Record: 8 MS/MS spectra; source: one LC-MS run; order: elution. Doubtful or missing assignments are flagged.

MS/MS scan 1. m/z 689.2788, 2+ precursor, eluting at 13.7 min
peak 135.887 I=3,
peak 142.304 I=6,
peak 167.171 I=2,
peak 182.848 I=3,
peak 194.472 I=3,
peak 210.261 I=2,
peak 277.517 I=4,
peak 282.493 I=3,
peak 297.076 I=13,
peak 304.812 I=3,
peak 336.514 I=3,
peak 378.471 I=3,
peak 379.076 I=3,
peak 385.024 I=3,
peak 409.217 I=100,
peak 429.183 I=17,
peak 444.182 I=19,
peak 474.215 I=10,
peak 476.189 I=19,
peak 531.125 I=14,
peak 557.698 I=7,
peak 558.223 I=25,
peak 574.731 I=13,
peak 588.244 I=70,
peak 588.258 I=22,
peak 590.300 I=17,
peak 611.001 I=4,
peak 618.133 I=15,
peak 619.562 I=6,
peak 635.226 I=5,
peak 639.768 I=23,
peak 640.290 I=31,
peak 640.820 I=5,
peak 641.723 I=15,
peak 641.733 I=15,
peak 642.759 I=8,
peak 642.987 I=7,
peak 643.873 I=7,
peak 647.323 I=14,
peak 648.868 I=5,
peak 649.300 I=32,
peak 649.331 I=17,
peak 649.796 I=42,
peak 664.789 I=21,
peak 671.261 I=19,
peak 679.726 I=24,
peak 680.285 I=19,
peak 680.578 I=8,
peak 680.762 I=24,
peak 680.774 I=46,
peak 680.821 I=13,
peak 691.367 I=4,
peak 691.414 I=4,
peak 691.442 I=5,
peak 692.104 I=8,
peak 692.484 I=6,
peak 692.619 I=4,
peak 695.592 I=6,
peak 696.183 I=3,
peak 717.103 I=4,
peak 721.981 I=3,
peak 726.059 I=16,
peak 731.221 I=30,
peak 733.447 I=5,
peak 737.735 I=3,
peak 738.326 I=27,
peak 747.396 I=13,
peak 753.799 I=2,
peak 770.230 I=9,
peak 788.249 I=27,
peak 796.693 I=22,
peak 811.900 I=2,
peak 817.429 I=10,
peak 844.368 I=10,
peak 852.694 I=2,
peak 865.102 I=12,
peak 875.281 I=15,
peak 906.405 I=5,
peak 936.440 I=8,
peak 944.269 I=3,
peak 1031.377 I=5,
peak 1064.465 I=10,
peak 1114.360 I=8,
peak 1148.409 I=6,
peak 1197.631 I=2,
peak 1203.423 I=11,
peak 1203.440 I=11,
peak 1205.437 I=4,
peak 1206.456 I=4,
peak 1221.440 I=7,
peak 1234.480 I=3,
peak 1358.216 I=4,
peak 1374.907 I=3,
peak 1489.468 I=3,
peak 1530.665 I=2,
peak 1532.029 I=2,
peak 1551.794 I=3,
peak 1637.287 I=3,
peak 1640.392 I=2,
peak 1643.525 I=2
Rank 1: SDY(ph)DGIGSRGDR
Est. probability: 0.95
Source protein: ATP-dependent RNA helicase DDX3X (DDX3X, O00571)
Location: 102-113
Precursor neutral mass: 1376.543 Da
Order not shown by the fragments: S1-D2, Y3-D4, G5-I6, G10-D11
Ions assigned: 590.300 = y5 | 647.323 = y6 | 817.429 = y8 | 409.217 = y8^2+ | 588.244 = y10^2+ | 731.221 = b6 | 788.249 = b7 | 875.281 = b8 | 1031.377 = b9 | 1203.440 = b11 | 770.230 = b7-18 | 640.290 = parent-98^2+ | 680.762 = parent-17^2+

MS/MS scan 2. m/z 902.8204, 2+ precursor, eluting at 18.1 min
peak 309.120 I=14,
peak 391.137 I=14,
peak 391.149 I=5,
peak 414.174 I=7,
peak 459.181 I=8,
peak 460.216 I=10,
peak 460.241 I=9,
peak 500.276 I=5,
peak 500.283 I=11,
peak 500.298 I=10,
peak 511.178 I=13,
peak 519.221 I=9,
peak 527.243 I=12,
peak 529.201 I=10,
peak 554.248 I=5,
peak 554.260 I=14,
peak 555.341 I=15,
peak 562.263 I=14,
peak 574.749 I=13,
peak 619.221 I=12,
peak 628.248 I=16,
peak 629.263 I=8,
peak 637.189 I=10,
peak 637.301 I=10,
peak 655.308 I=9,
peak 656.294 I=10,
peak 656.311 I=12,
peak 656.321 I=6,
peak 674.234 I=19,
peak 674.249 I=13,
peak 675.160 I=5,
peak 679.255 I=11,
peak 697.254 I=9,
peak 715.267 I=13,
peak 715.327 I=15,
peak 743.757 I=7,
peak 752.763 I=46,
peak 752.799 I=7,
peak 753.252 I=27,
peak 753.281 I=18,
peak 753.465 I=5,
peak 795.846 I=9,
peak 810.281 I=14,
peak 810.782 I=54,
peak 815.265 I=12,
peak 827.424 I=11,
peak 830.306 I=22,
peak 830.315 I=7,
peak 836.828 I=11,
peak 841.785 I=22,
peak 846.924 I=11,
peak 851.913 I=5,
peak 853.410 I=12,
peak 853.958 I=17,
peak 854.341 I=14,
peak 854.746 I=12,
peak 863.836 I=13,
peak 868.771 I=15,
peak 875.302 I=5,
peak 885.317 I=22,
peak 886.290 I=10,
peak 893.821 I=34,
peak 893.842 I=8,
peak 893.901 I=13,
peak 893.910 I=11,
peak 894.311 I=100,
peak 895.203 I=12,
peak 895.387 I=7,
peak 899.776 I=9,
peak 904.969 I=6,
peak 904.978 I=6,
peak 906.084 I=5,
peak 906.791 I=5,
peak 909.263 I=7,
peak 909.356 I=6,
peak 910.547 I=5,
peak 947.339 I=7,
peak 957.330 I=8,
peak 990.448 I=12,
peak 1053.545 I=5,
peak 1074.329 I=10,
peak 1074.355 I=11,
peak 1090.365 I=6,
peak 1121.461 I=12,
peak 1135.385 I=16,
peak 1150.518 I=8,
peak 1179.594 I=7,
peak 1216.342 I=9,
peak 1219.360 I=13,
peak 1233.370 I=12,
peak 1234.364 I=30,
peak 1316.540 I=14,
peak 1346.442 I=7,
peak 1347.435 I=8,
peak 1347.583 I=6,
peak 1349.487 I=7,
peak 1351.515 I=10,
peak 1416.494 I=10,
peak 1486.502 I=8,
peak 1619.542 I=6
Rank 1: NADGTIC(cam)Y(ph)DSTHY(ph)K
Est. probability: 0.80
Close rivals: NADGTIC(cam)Y(ph)DST(ph)HYK - 0.10
Localization is not certain.
Source protein: Aldo-keto reductase family 1 member A1 (AKR1A1, P14550)
Location: 128-141
Precursor neutral mass: 1803.626 Da
Ions assigned (first sequence): 628.248 = y4 | 830.306 = y6 | 1233.370 = y8 | 1346.442 = y9 | 752.763 = y11^2+ | 1619.542 = y12 | 810.281 = y12^2+ | 459.181 = b5 | 1090.365 = b9 | 1216.342 = y8-17 | 1486.502 = y11-18 | 743.757 = y11-18^2+ | 554.260 = b6-18 | 715.267 = b7-17 | 957.330 = b8-18 | 893.821 = parent-18^2+ | 894.311 = parent-17^2+ | 1347.435 = y9 13C

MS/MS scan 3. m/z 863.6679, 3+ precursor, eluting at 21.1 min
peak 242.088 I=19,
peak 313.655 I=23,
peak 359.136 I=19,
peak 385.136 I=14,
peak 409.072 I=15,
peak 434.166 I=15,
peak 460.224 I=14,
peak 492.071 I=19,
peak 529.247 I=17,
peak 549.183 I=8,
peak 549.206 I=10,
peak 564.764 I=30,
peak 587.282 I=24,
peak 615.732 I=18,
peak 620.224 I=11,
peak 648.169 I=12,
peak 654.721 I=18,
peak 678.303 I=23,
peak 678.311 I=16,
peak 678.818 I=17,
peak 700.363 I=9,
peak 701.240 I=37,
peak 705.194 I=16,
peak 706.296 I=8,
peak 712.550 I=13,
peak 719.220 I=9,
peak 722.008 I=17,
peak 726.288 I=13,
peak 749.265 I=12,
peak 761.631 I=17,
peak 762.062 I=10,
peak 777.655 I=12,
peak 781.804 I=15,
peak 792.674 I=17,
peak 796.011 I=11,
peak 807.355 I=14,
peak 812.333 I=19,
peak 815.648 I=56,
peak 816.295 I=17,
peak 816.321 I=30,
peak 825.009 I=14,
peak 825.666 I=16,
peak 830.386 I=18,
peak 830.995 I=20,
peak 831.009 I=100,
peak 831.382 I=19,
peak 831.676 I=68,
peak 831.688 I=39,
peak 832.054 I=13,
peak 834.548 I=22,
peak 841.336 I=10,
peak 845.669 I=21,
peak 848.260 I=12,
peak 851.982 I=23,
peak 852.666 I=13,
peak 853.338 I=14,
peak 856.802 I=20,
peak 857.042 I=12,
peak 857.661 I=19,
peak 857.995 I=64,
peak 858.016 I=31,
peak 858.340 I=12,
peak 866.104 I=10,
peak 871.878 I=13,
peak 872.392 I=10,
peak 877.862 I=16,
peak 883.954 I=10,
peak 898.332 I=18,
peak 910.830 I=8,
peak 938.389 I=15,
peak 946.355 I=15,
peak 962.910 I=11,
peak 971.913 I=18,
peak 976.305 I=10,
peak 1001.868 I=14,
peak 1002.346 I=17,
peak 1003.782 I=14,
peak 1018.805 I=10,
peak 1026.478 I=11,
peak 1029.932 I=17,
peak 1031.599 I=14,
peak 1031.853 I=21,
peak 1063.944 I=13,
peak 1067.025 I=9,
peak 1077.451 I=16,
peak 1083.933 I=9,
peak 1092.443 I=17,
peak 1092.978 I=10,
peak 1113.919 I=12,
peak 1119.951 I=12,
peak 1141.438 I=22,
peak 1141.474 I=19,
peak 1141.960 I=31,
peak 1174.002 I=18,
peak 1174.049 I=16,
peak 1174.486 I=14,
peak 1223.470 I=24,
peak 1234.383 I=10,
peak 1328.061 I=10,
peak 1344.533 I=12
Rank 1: GSYGS(ph)DAEEEEY(ph)RQQLSEHSK
Est. probability: 0.98
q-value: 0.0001
Source protein: Tight junction protein 2 (TJP2, Q9UDY2)
Location: 1155-1175
Precursor neutral mass: 2587.982 Da
Order not shown by the fragments: G1-S2, G4-D6, A7-E8, Y12-Q15, S17-K21
Ions assigned: 587.282 = y5 | 700.363 = y6 | 678.311 = y10^2+ | 807.355 = y12^2+ | 871.878 = y13^2+ | 971.913 = y15^2+ | 1141.438 = y18^2+ | 815.648 = y19^3+ | 976.305 = b9 | 1234.383 = b11 | 1001.868 = b16^2+ | 962.910 = y15-18^2+ | 1063.944 = y17-98^2+ | 1092.443 = y18-98^2+ | 1174.002 = y19-98^2+ | 434.166 = b5-98 | 620.224 = b7-98 | 749.265 = b8-98 | 831.009 = parent-98^3+ | 857.661 = parent-18^3+ | 857.995 = parent-17^3+ | 678.818 = y10^2+ 13C

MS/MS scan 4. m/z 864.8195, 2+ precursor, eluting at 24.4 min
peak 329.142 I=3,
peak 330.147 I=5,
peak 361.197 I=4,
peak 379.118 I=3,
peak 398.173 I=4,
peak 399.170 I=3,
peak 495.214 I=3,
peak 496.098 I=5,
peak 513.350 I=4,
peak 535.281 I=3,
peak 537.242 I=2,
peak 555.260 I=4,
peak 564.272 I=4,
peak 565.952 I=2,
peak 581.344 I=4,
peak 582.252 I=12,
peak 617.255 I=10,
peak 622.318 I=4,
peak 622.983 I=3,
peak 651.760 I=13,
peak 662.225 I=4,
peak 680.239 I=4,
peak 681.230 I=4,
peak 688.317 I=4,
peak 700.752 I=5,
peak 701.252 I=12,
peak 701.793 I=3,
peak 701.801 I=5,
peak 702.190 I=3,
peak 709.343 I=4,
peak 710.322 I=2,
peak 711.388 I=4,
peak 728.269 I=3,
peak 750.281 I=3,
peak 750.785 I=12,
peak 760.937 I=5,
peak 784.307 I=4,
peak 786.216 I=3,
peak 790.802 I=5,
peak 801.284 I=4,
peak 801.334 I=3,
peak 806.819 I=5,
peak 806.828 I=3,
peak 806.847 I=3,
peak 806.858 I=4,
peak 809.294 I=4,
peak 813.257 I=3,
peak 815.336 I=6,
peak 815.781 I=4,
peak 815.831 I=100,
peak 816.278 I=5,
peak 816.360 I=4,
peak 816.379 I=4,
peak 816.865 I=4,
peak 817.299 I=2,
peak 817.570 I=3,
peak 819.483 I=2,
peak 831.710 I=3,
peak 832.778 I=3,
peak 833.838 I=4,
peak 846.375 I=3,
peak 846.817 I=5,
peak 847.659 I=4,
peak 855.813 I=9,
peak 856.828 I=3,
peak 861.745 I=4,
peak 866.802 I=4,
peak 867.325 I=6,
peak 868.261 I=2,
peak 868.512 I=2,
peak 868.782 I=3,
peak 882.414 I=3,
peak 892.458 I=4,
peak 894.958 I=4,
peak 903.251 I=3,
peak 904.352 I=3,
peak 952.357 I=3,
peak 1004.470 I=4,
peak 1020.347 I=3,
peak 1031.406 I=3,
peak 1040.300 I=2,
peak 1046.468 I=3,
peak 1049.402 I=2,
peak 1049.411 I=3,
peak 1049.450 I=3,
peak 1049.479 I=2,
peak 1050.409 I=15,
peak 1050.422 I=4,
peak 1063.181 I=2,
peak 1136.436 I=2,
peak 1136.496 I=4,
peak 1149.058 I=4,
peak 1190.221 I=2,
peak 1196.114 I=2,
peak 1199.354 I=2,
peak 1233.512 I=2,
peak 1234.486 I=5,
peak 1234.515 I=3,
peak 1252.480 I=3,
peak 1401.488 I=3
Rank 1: GGDVS(ph)PSPY(ph)SSSSWR
Est. probability: 0.80
Close rivals: GGDVS(ph)PSPYSS(ph)SSWR - 0.05; GGDVS(ph)PSPYSSSS(ph)WR - 0.05
Localization is not certain.
Source protein: Cyclin-dependent kinase 13 (CDK13, Q14004)
Location: 379-393
Precursor neutral mass: 1727.624 Da
Ions assigned (first sequence): 361.197 = y2 | 952.357 = y7 | 1049.411 = y8 | 1136.436 = y9 | 1233.512 = y10 | 617.255 = y10^2+ | 700.752 = y11^2+ | 750.281 = y12^2+ | 329.142 = b4 | 680.239 = b7 | 1031.406 = y8-18 | 651.760 = y11-98^2+ | 398.173 = b5-98 | 495.214 = b6-98 | 582.252 = b7-98 | 662.225 = b7-18 | 815.831 = parent-98^2+ | 855.813 = parent-18^2+

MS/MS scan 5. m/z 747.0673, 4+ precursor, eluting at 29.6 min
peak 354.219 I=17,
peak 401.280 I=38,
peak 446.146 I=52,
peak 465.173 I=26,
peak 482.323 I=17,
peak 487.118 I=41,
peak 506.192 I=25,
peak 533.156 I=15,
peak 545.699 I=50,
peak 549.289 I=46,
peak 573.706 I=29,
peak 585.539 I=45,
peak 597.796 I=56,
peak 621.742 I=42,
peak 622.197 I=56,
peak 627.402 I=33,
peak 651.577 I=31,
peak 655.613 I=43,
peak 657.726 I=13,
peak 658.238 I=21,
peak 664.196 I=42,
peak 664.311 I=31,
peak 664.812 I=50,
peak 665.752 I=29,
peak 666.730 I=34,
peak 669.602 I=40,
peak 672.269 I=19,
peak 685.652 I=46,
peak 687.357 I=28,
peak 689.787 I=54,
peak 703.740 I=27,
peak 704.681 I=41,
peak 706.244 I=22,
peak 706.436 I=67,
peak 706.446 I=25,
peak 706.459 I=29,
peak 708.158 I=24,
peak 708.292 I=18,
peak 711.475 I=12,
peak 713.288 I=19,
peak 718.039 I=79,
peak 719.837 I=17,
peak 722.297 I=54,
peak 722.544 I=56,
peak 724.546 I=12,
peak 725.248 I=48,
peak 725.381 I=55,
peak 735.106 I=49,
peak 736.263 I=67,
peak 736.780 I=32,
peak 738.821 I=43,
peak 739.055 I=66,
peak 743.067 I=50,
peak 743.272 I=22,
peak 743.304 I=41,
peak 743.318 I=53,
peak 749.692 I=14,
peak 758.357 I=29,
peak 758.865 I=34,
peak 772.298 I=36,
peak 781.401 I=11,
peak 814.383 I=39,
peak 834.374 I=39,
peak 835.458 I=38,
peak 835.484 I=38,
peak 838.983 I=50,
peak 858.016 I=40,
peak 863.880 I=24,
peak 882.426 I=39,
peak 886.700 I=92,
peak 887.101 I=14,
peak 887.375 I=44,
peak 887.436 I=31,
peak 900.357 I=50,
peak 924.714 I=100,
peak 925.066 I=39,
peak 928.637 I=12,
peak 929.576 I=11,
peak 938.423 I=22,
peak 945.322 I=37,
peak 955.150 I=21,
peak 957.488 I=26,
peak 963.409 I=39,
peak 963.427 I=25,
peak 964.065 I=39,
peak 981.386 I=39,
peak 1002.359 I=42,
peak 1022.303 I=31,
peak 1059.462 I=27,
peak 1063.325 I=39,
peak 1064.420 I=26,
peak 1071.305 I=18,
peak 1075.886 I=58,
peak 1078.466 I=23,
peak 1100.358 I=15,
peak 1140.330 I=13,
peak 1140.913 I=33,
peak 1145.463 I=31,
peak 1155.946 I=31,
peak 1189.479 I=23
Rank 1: VNNPDNHAHY(ph)TEADDDDFEPHAIIR
Est. probability: 0.99
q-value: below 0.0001
Source protein: Mitogen-activated protein kinase kinase kinase kinase 5 (MAP4K5, Q9Y4K4)
Location: 294-318
Precursor neutral mass: 2984.240 Da
Order not shown by the fragments: P4-Y10, P20-A22, I23-R25
Ions assigned: 401.280 = y3 | 706.436 = y6 | 835.484 = y7 | 549.289 = y9^2+ | 664.311 = y11^2+ | 886.700 = y22^3+ | 924.714 = y23^3+ | 722.297 = y24^4+ | 621.742 = b10^2+ | 672.269 = b11^2+ | 736.780 = b12^2+ | 772.298 = b13^2+ | 1002.359 = b17^2+ | 1075.886 = b18^2+ | 597.796 = y10-18^2+ | 863.880 = y15-17^2+ | 664.812 = y11^2+ 13C | 722.544 = y24^4+ 13C

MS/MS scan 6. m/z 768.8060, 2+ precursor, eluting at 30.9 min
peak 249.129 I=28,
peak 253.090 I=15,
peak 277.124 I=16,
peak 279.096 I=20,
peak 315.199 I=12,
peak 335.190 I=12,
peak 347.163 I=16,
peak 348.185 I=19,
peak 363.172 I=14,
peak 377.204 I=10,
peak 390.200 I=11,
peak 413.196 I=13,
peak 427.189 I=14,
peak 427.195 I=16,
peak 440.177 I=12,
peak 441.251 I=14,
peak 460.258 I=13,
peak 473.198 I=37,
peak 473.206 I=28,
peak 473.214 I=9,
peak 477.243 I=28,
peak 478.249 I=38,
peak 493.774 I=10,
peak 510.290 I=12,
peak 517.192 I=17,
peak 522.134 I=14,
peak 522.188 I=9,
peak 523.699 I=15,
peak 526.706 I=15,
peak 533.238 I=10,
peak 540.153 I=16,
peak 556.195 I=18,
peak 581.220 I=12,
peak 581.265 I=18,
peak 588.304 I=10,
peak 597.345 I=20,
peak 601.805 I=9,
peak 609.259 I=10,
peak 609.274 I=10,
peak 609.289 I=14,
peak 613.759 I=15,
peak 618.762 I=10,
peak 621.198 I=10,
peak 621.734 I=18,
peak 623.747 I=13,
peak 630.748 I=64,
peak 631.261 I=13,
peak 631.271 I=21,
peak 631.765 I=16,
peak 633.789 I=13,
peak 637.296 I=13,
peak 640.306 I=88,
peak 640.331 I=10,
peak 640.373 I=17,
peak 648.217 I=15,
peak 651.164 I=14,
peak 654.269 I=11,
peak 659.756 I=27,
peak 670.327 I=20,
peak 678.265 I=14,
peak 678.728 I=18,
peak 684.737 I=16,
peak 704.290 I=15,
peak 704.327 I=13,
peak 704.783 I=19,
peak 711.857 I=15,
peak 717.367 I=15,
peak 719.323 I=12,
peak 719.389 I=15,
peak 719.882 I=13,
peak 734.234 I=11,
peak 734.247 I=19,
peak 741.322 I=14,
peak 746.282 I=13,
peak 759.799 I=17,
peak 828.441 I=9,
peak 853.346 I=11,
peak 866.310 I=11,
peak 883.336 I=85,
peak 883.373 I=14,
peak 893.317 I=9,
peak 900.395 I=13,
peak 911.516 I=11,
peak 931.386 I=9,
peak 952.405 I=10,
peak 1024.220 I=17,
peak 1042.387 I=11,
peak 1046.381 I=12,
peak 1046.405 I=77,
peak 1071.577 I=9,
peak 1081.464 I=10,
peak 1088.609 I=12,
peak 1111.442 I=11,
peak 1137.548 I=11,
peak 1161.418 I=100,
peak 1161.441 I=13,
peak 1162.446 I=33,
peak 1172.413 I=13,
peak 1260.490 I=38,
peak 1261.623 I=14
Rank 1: EFVDYY(ph)YSTNR
Est. probability: 0.99
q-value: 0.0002
Source protein: Lysine-specific demethylase PHF2 (PHF2, O75151)
Location: 176-186
Precursor neutral mass: 1535.597 Da
Order not shown by the fragments: S8-R11
Ions assigned: 477.243 = y4 | 640.306 = y5 | 883.336 = y6 | 1046.405 = y7 | 523.699 = y7^2+ | 1161.418 = y8 | 581.220 = y8^2+ | 1260.490 = y9 | 630.748 = y9^2+ | 704.290 = y10^2+ | 654.269 = b5 | 866.310 = y6-17 | 621.734 = y9-18^2+ | 473.206 = b4-18 | 348.185 = a3 | 759.799 = parent-18^2+ | 621.198 = internal VDYY(ph)

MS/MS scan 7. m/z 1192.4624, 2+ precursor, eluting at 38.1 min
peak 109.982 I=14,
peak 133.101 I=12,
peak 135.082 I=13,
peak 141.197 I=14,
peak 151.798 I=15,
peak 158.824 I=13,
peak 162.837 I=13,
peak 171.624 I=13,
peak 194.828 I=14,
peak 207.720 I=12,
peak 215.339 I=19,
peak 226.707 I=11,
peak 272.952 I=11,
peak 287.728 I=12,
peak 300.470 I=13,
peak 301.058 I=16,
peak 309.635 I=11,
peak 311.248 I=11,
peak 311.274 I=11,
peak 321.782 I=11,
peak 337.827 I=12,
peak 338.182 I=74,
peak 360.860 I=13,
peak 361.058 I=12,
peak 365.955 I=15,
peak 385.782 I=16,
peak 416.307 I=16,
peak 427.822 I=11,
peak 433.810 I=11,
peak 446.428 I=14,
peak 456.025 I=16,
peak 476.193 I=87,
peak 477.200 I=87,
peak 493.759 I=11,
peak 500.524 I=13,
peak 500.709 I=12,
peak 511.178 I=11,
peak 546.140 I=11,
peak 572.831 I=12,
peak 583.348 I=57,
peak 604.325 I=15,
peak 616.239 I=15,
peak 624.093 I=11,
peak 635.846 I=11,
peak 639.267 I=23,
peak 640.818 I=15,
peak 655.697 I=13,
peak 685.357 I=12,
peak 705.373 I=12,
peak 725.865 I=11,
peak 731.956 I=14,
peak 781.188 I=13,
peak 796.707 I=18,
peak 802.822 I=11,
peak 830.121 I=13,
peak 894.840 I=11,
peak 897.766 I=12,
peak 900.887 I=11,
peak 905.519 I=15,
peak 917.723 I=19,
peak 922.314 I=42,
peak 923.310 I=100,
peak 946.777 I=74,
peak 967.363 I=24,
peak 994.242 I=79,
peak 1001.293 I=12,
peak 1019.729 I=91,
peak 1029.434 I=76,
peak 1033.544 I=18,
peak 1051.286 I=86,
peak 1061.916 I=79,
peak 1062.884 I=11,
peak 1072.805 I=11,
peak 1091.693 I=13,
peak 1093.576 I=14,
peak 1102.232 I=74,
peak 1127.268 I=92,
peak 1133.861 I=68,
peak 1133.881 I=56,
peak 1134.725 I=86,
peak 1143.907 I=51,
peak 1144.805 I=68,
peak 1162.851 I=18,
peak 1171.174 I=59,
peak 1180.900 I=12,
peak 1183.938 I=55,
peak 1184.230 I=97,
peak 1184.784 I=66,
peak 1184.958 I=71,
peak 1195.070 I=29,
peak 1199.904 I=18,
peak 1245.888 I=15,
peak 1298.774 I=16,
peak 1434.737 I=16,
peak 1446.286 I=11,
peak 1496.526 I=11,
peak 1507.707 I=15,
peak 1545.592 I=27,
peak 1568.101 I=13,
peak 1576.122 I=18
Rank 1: NFTMDTESSVY(ph)NFEGEDYR
Est. probability: 0.70
Close rivals: NFTMDTESS(ph)VYNFEGEDYR - 0.10; NFTMDTES(ph)SVYNFEGEDYR - 0.10
Localization is not certain.
Source protein: SWI/SNF-related matrix-associated actin-dependent regulator of chromatin subfamily A member 5 (SMARCA5, O60264)
Location: 702-720
Precursor neutral mass: 2382.910 Da
Ions assigned (first sequence): 338.182 = y2 | 639.267 = y5 | 1029.434 = y8 | 1545.592 = y12 | 1061.916 = y17^2+ | 476.193 = b4-18 | 1183.938 = parent-17^2+

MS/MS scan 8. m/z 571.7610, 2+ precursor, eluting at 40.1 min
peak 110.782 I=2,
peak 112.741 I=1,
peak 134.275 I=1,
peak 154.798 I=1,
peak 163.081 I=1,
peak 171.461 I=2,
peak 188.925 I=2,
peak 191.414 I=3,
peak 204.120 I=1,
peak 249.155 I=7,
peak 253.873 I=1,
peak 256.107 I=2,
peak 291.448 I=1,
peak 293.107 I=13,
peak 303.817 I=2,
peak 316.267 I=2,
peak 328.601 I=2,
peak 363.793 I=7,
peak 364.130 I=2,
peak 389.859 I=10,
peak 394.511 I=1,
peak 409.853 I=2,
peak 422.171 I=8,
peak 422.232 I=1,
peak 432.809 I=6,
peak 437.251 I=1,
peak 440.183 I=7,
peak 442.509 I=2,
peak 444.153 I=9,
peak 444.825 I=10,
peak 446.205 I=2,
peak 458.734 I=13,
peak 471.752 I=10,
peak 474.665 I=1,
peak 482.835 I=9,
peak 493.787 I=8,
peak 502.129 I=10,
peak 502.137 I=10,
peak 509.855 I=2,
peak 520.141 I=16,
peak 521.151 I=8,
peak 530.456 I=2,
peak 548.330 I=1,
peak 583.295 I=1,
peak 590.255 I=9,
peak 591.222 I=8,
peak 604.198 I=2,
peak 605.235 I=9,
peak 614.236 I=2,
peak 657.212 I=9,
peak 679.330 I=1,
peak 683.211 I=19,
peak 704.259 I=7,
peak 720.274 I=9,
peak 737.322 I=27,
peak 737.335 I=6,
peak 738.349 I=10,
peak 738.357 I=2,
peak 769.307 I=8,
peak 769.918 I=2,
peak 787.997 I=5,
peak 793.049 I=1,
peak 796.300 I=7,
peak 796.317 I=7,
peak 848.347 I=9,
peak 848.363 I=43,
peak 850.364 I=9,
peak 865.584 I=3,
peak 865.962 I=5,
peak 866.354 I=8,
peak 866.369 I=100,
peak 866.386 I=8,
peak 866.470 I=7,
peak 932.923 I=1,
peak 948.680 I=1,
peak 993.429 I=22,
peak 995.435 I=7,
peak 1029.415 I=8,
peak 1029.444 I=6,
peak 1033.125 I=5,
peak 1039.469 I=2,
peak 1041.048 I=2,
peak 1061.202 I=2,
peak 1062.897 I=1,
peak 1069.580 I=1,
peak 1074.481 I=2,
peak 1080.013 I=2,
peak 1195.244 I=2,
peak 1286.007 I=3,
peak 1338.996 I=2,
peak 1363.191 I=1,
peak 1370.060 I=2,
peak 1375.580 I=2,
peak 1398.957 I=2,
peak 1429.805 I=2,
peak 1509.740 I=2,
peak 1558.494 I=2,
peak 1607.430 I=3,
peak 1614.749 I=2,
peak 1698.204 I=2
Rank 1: LYEFY(ph)LSK
Est. probability: 0.95
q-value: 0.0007
Source protein: Zinc finger MYM-type protein 4 (ZMYM4, Q5VZL5)
Location: 1472-1479
Precursor neutral mass: 1141.507 Da
Order not shown by the fragments: L6-K8
Ions assigned: 590.255 = y4 | 737.322 = y5 | 866.369 = y6 | 1029.444 = y7 | 796.300 = b5 | 848.363 = y6-18 | 249.155 = a2 | 422.171 = internal YEF-18 | 440.183 = internal YEF | 444.153 = internal Y(ph)LS | 591.222 = internal FY(ph)LS | 683.211 = internal YEFY(ph)

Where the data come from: Sampled organism(s): Homo sapiens. The sample: strain: HEK293T; material: cell lysate; extract: TiO2 phosphopeptide enrichment. Digestion: trypsin.